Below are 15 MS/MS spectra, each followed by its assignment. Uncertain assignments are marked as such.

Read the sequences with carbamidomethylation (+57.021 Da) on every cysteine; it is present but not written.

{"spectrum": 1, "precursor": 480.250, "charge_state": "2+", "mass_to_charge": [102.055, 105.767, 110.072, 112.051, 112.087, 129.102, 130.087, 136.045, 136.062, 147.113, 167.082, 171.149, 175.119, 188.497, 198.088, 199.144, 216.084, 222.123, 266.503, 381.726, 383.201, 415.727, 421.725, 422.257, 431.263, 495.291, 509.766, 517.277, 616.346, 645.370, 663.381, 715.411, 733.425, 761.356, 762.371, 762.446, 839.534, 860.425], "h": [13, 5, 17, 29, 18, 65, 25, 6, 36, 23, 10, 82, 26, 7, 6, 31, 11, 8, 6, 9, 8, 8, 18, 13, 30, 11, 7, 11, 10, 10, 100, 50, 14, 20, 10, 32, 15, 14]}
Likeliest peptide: unidentified
Neutral mass: 958.485 Da

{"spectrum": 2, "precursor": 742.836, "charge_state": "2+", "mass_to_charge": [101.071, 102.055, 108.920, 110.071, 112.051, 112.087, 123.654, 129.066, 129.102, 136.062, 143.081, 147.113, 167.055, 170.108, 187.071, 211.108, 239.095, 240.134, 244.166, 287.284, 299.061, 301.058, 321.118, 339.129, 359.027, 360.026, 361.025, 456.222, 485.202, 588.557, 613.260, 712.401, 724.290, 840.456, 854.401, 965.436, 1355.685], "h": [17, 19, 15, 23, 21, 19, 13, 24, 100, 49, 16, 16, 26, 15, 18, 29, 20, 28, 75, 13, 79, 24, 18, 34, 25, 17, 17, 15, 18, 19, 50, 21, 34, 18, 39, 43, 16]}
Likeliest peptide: EGSTQQLQTTS(ph)PK
Probability correct: 75%
Other possibilities: EGSTQQLQTT(ph)SPK [10%]; EGSTQQLQT(ph)TSPK [5%]
The fragments leave the site open.
Neutral mass: 1483.657 Da
Matched peaks under the best match: Imm-Q at 101.07; a1 at 102.06; y1-H2O at 129.10; y1 at 147.11; b2 at 187.07; y2 at 244.17; b5-H2O at 485.20; y5 at 613.26; y6-NH3 at 724.29; y7 at 854.40; y8-NH3 at 965.44

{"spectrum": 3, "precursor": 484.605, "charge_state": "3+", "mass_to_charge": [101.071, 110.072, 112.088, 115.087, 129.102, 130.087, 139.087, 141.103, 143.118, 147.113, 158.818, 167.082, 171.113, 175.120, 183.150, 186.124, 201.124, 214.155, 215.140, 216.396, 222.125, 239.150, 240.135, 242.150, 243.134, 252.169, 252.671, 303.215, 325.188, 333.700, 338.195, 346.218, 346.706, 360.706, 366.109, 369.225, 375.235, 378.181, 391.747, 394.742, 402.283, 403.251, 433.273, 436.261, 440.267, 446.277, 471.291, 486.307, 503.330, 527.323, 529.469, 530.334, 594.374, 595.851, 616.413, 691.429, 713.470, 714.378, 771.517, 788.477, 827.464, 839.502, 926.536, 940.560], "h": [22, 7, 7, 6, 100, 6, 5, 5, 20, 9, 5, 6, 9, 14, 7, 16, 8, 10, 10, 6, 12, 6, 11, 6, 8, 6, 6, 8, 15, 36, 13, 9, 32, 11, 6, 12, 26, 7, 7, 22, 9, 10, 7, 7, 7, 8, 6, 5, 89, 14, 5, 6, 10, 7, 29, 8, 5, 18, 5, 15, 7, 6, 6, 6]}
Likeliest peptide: KQITTS(ph)PITVRK
Probability correct: 95%
Mods: phosphorylation on S6 | Backbone bonds with an ion: 7 of 11 | Neutral mass: 1450.793 Da | Residues the ladder does not order: K1-T4, T5-S6
Matched peaks: Imm-Q at 101.07; Imm-R-NH3 at 112.09; y1-H2O at 129.10; y1-NH3 at 130.09; y1 at 147.11; b2-H2O at 239.15; b2-NH3 at 240.14; y4 2+ at 252.17; y2 at 303.22; int(TS(ph)P) at 366.11; y7-H3PO4 2+ at 391.75; y3 at 402.28; b4 at 471.29; y4-NH3 at 486.31; y4 at 503.33; y5 at 616.41; y6 at 713.47

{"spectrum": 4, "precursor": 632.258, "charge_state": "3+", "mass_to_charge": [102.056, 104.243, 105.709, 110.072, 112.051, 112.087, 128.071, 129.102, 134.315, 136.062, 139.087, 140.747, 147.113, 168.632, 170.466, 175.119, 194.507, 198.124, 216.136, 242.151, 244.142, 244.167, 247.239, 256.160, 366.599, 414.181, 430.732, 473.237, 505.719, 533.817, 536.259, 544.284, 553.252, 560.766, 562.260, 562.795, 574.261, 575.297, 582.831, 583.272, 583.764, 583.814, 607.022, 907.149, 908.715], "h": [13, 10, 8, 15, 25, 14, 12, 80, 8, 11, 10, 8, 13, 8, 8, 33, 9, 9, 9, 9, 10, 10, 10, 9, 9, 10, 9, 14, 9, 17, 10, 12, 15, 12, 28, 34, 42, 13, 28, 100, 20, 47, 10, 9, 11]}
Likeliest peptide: not identified
Neutral mass: 1893.752 Da

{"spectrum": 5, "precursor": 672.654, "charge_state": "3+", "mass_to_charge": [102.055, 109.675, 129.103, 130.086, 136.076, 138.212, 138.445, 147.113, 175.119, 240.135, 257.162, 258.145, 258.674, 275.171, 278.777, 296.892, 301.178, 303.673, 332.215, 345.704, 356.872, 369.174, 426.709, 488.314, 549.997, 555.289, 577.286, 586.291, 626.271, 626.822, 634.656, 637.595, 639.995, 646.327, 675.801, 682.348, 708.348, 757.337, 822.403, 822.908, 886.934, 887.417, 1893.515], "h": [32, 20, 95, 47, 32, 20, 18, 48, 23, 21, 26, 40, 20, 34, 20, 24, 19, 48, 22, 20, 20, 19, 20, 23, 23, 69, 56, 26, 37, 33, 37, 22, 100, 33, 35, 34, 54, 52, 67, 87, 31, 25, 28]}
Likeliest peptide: no confident match
Neutral mass: 2014.940 Da

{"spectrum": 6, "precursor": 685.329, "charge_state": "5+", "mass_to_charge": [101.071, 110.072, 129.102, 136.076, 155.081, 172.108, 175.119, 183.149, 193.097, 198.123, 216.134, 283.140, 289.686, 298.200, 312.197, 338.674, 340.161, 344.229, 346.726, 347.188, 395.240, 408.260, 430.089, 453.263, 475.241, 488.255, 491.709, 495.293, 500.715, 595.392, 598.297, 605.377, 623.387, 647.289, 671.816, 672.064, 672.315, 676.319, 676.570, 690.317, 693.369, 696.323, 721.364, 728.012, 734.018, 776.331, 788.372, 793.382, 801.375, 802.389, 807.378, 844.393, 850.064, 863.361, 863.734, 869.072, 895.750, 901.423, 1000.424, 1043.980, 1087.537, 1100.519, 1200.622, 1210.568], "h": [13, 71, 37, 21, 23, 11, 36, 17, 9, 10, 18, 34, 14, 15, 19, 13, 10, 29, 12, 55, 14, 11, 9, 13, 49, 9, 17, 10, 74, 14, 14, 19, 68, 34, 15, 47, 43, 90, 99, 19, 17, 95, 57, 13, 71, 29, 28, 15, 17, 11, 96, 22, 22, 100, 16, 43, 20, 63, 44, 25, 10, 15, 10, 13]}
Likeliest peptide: KSKS(ph)PIPGQGYLGTERPSSVSSVHSEGDYHR
Probability correct: 95%
Mods: phosphorylation on S4 | Backbone bonds with an ion: 15 of 30 | Neutral mass: 3421.609 Da | Residues the ladder does not order: K1-S2, S4-I6, G13-V23, G27-D28, Y29-H30
Matched peaks: Imm-Q at 101.07; Imm-H at 110.07; Imm-Y at 136.08; int(PG) at 155.08; y1 at 175.12; b2-H2O at 198.12; b2 at 216.13; int(PGQ) at 283.14; b6-H3PO4 2+ at 312.20; int(PGQG) at 340.16; b3 at 344.23; b9-H3PO4 2+ at 453.26; y3 at 475.24; y8-H2O 2+ at 491.71; y8 2+ at 500.72; b6-H3PO4 at 623.39; y5 at 647.29; a6 at 693.37; y19 3+ at 696.32; b6 at 721.36; y20 3+ at 734.02; y6 at 776.33; y21 3+ at 788.37; y22 3+ at 807.38; y23 3+ at 850.06; y7 at 863.36; y24 3+ at 869.07; y25 3+ at 901.42; y8 at 1000.42; y19 2+ at 1043.98; y20 2+ at 1100.52; y22 2+ at 1210.57

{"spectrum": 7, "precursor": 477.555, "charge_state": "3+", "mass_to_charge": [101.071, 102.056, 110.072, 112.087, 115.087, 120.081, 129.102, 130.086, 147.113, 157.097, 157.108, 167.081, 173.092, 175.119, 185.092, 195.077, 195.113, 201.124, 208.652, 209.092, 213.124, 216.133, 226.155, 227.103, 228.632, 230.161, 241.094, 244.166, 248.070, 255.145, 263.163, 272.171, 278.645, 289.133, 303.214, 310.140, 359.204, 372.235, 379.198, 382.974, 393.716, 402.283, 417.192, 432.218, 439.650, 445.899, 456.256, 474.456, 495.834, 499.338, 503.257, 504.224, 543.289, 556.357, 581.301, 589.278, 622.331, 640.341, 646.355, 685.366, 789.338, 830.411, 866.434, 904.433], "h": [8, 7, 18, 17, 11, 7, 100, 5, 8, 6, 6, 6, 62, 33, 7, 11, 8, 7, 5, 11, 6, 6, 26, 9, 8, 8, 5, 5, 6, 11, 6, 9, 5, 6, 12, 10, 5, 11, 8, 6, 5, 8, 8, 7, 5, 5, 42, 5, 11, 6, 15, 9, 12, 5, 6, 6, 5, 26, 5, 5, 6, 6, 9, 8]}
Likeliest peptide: unassigned
Neutral mass: 1429.643 Da

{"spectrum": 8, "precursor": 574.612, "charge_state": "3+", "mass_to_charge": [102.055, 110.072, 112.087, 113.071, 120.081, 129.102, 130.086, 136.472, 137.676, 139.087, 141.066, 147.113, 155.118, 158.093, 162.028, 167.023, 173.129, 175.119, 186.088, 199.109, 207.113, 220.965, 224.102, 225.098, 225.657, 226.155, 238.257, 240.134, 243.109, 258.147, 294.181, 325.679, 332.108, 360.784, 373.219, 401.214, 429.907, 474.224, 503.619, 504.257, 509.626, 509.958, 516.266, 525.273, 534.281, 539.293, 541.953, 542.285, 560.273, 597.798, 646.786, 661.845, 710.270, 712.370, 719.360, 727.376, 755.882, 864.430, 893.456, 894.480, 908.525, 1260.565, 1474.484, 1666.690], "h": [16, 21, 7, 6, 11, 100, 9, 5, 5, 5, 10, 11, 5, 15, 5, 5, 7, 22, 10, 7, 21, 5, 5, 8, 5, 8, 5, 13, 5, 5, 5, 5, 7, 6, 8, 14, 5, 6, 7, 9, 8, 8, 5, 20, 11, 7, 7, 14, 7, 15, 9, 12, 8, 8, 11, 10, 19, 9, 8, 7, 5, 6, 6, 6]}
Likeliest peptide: none found
Neutral mass: 1720.814 Da

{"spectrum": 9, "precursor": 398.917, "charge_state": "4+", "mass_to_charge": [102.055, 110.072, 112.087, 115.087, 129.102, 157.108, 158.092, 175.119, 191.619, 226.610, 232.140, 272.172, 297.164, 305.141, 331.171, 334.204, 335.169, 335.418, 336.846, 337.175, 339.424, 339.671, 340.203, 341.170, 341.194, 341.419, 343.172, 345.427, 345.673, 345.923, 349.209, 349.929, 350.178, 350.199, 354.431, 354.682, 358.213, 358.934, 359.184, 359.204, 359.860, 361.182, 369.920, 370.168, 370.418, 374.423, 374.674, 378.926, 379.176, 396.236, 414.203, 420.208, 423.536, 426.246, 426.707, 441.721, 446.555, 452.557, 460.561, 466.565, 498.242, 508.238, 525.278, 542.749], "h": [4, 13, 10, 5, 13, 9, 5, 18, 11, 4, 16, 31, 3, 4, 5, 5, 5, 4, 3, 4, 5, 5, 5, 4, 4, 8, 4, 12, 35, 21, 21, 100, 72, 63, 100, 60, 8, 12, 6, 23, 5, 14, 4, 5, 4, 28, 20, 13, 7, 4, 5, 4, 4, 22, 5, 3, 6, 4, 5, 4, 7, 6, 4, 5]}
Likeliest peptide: RRS(ph)YS(ph)REHEGR
Probability correct: 70%
Other possibilities: RRS(ph)Y(ph)SREHEGR [15%]; RRSY(ph)S(ph)REHEGR [15%]
The fragments leave the site open.
Neutral mass: 1591.639 Da
Matched peaks under the best match: Imm-E at 102.06; Imm-H at 110.07; Imm-R-NH3 at 112.09; b2 2+ at 157.11; y1-NH3 at 158.09; y1 at 175.12; b3-H3PO4 2+ at 191.62; y2 at 232.14; y5-H2O 2+ at 305.14; y3-H2O at 343.17; y3 at 361.18; prec-H3PO4 4+ at 374.42; prec-H3PO4 4+ isotope at 374.67; y7-H3PO4 2+ at 426.71; y4 at 498.24; y8-H3PO4 2+ at 508.24

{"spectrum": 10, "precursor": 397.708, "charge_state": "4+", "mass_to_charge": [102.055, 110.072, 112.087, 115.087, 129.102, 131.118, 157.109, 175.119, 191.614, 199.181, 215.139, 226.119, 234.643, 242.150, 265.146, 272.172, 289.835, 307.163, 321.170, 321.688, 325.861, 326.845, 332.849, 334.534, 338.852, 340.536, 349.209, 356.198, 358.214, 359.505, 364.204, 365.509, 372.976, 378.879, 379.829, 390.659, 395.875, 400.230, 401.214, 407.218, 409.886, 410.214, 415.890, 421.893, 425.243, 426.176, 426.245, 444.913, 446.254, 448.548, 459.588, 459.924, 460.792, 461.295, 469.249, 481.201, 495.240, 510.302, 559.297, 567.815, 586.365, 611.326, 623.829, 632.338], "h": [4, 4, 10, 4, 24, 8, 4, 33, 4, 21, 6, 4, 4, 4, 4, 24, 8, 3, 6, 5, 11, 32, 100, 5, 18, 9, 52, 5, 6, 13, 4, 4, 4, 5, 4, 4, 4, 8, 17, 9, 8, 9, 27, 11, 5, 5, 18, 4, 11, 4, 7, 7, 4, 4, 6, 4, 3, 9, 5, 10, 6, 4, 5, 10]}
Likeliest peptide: LIEDKPRTS(ph)HRR
Probability correct: 60%
Other possibilities: LIEDKPRT(ph)SHRR [35%]
The fragments leave the site open.
Neutral mass: 1586.803 Da
Matched peaks under the best match: Imm-E at 102.06; Imm-H at 110.07; Imm-R-NH3 at 112.09; y1-H2O at 157.11; y1 at 175.12; a2 at 199.18; y3 2+ at 234.64; y7-H3PO4 2+ at 446.25; y7 2+ at 495.24; y8-H3PO4 2+ at 510.30; y8 2+ at 559.30; y9-H3PO4 2+ at 567.82; y10-H3PO4 2+ at 632.34

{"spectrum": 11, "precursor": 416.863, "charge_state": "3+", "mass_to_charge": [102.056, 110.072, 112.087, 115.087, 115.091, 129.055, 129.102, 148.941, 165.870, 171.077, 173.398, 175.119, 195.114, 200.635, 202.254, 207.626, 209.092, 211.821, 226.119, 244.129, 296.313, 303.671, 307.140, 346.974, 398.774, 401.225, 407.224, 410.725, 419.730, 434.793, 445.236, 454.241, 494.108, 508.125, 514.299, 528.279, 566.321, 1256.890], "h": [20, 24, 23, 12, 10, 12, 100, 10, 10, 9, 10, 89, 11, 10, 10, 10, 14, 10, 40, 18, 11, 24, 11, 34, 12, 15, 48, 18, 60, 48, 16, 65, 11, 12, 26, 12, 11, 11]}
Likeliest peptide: none found
Neutral mass: 1247.567 Da

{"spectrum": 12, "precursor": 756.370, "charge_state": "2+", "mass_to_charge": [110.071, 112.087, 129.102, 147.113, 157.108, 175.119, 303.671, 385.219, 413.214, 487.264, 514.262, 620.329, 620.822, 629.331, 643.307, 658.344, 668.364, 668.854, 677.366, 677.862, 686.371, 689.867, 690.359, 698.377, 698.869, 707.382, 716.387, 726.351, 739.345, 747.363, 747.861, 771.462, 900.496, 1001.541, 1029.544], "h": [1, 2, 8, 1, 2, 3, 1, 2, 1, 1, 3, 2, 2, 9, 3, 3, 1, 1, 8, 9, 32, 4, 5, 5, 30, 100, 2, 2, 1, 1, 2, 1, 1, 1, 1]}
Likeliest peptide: RVEEEKRGSVS(ph)R
Probability correct: 50%
Other possibilities: RVEEEKRGS(ph)VSR [50%]
The fragments leave the site open.
Neutral mass: 1510.725 Da
Matched peaks under the best match: Imm-R-NH3 at 112.09; y1-H2O at 157.11; y1 at 175.12; b3 at 385.22; y5-H3PO4 at 487.26; b4 at 514.26; b11-H3PO4 2+ at 620.33; b11-H3PO4 2+ isotope at 620.82; y11-H3PO4 2+ at 629.33; b5 at 643.31; prec-H3PO4 2+ at 707.38; prec-H2O 2+ at 747.36; prec-NH3 2+ at 747.86; y7-H3PO4 at 771.46; y8-H3PO4 at 900.50; y9-H3PO4 at 1029.54

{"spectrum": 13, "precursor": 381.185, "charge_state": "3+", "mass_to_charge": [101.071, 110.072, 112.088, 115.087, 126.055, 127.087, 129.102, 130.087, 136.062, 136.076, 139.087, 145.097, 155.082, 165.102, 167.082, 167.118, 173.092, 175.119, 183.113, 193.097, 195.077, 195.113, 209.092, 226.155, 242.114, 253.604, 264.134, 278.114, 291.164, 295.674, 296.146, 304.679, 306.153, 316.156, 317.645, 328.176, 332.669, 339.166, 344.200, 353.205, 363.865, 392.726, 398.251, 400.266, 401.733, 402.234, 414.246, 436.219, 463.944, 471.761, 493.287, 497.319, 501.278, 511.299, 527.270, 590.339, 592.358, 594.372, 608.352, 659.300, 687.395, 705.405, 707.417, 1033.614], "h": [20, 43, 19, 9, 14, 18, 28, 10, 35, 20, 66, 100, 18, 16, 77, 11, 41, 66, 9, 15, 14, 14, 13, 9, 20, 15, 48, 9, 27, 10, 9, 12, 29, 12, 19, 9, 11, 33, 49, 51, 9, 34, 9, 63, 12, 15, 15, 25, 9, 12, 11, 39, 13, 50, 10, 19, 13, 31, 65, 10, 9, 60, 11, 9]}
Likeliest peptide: none found
Neutral mass: 1140.533 Da

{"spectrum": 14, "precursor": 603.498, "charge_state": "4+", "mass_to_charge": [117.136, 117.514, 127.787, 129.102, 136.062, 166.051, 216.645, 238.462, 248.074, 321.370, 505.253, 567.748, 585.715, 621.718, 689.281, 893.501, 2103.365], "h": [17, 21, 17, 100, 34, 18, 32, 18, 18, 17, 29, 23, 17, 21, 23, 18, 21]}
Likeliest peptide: no confident match
Neutral mass: 2409.963 Da

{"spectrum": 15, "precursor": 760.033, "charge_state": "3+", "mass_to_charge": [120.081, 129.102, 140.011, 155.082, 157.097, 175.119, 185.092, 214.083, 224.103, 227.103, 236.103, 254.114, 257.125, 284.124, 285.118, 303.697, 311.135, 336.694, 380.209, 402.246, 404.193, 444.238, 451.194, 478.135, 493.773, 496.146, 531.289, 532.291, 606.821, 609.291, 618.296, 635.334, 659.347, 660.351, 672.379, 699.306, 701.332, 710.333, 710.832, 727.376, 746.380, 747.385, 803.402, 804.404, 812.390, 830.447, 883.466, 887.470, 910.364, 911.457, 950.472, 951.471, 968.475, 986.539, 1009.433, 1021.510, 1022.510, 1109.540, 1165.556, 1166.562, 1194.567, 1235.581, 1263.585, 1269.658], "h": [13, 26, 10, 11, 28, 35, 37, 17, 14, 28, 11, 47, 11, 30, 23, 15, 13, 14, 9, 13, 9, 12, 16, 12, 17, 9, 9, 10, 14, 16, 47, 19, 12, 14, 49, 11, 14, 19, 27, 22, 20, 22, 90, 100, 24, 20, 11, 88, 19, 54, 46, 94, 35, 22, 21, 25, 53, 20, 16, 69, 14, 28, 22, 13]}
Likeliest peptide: not identified
Neutral mass: 2277.077 Da

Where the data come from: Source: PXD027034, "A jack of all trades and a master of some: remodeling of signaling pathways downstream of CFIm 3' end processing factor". Sample source (organism): Homo sapiens. Data were collected on Q Exactive HF.